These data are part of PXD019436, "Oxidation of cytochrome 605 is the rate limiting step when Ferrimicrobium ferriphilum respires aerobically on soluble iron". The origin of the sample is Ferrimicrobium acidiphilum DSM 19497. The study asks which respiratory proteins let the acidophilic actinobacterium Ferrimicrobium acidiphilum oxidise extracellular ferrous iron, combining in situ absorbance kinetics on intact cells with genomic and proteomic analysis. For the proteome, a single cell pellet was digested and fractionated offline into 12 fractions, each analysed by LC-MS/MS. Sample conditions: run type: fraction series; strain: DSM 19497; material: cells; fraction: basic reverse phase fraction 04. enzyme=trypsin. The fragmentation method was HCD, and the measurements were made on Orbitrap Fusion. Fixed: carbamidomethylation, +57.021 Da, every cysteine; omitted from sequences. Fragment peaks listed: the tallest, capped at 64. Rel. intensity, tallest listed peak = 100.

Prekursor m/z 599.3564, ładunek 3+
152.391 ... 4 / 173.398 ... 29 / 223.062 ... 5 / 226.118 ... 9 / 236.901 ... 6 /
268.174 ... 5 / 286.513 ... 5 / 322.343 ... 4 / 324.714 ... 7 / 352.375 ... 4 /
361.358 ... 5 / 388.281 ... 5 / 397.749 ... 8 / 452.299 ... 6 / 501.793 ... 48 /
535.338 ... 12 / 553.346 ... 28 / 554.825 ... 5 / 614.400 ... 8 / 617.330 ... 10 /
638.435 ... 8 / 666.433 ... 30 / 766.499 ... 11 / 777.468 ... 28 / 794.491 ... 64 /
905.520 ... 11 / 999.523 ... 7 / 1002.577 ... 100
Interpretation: VRPVTLQPQYNLLVR
ID confidence: firm
Elemental formula: C82H138N24O21
Matched intensity: 81%
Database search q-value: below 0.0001
Protein match: L-glyceraldehyde 3-phosphate reductase (gpr4, A0A0D8FRD9)
Organism: Ferrimicrobium acidiphilum
Neutral mass: 1795.047 Da
Labelled peaks:
614.400 → y5
777.468 → y6
905.520 → y7
1002.577 → y8
501.793 → y8²⁺
452.299 → b4
553.346 → b5
666.433 → b6
794.491 → b7
397.749 → b7²⁺
535.338 → b5-H2O
268.174 → b5-H2O²⁺
324.714 → b6-H2O²⁺
638.435 → a6
766.499 → a7
226.118 → QP internal